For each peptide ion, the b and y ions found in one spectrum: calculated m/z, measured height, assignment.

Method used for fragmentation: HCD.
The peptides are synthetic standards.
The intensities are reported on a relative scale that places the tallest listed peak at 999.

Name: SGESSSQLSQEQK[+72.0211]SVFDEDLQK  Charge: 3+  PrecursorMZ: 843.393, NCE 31
145.061 [278] "b2",
147.113 [896] "y1",
274.103 [227] "b3",
361.135 [351] "b4",
374.180 [26] "y6(2+)",
388.255 [95] "y3",
447.714 [48] "y7(2+)",
448.167 [155] "b5",
503.282 [320] "y4",
535.199 [68] "b6",
632.325 [397] "y5",
663.258 [163] "b7",
724.829 [72] "b13(2+)",
747.352 [350] "y6",
768.345 [34] "b14(2+)",
769.373 [99] "y12(2+)",
776.342 [145] "b8",
863.374 [46] "b9",
894.420 [980] "y7",
948.927 [48] "b17(2+)",
991.433 [130] "b10",
993.489 [174] "y8",
1013.448 [22] "b18(2+)",
1080.521 [999] "y9",
1120.475 [51] "b11",
1248.534 [16] "b12",
1280.637 [200] "y10",
1408.695 [102] "y11",
1537.738 [72] "y12"

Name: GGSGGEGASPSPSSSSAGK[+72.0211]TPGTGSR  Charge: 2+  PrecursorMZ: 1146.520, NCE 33
175.119 [166] "y1",
574.294 [999] "y6",
675.342 [258] "y7",
932.480 [409] "y9",
1003.517 [303] "y10",
1177.581 [173] "y12",
1448.698 [612] "y15",
1535.730 [195] "y16",
1632.782 [877] "y17",
1719.814 [260] "y18"

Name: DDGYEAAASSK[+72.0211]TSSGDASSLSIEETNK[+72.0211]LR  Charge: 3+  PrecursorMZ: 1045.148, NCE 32
175.119 [760] "y1",
231.061 [36] "b2",
288.083 [131] "b3",
288.203 [333] "y2",
451.146 [116] "b4",
488.319 [123] "y3",
580.189 [150] "b5",
602.362 [272] "y4",
651.226 [86] "b6",
681.367 [137] "y11(2+)",
703.410 [457] "y5",
721.799 [21] "b14(2+)",
722.263 [391] "b7",
760.402 [114] "y13(2+)",
793.300 [190] "b8",
832.452 [505] "y6",
880.332 [267] "b9",
933.458 [11] "y17(2+)",
961.495 [999] "y7",
1074.579 [158] "y8",
1127.556 [62] "y20(2+)",
1151.496 [37] "b23(2+)",
1161.611 [858] "y9",
1206.590 [77] "y22(2+)",
1268.528 [35] "b12",
1274.695 [256] "y10",
1355.560 [33] "b13",
1361.727 [144] "y11",
1423.620 [117] "b27(2+)",
1448.759 [86] "y12",
1499.613 [52] "b15",
1614.640 [14] "b16",
1778.877 [10] "y16",
1865.909 [41] "y17"

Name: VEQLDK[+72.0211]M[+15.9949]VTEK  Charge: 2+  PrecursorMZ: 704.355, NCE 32
147.113 [968] "y1",
229.118 [840] "b2",
276.155 [404] "y2",
312.157 [59] "y5(2+)",
357.177 [999] "b3",
377.203 [541] "y3",
412.215 [54] "y6(2+)",
469.729 [74] "y7(2+)",
476.271 [236] "y4",
526.271 [143] "y8(2+)",
566.781 [107] "b9(2+)",
585.288 [61] "b5",
623.307 [510] "y5",
823.423 [401] "y6",
932.439 [72] "b7",
938.450 [891] "y7",
1031.508 [187] "b8",
1051.534 [583] "y8",
1132.555 [92] "b9",
1179.593 [374] "y9"

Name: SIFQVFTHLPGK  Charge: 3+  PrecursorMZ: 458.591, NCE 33
147.113 [494] "y1",
201.123 [436] "b2",
204.134 [211] "y2",
276.169 [64] "y5(2+)",
301.187 [999] "y3",
326.692 [39] "y6(2+)",
400.227 [73] "y7(2+)",
414.271 [234] "y4",
449.761 [83] "y8(2+)",
513.790 [30] "y9(2+)",
551.330 [64] "y5",
652.378 [156] "y6",
799.446 [307] "y7",
898.515 [248] "y8",
1026.573 [29] "y9"

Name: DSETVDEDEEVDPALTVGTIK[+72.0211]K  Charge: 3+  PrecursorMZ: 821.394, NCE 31
147.113 [508] "y1",
203.066 [359] "b2",
309.695 [42] "y5(2+)",
332.109 [109] "b3",
347.229 [789] "y2",
359.229 [120] "y6(2+)",
409.753 [42] "y7(2+)",
433.157 [324] "b4",
460.313 [246] "y3",
532.225 [169] "b5",
550.340 [349] "y10(2+)",
561.361 [437] "y4",
618.382 [999] "y5",
647.252 [115] "b6",
717.451 [321] "y6",
776.294 [43] "b7",
786.430 [12] "y14(2+)",
818.498 [872] "y7",
891.321 [18] "b8",
908.465 [27] "y16(2+)",
931.582 [426] "y8",
1002.619 [26] "y9",
1099.672 [392] "y10",
1149.407 [71] "b10",
1214.699 [271] "y11",
1248.475 [107] "b11",
1313.767 [116] "y12",
1363.502 [39] "b12",
1442.810 [38] "y13",
1531.592 [29] "b14"

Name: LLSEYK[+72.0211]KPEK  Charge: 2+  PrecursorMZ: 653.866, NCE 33
147.113 [156] "y1",
227.175 [325] "b2",
314.207 [118] "b3",
373.208 [356] "y3",
432.745 [102] "y6(2+)",
501.303 [223] "y4",
540.782 [519] "y8(2+)",
597.324 [331] "y9(2+)",
701.419 [171] "y5",
864.483 [272] "y6",
993.525 [183] "y7",
1080.557 [999] "y8"

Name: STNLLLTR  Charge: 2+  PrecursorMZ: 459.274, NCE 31
175.119 [435] "y1",
189.087 [317] "b2",
276.167 [209] "y2",
303.130 [268] "b3",
308.213 [8] "y5(2+)",
389.251 [713] "y3",
416.214 [102] "b4",
502.335 [979] "y4",
529.298 [42] "b5",
615.419 [405] "y5",
642.382 [18] "b6",
729.462 [999] "y6",
743.430 [4] "b7",
830.509 [32] "y7"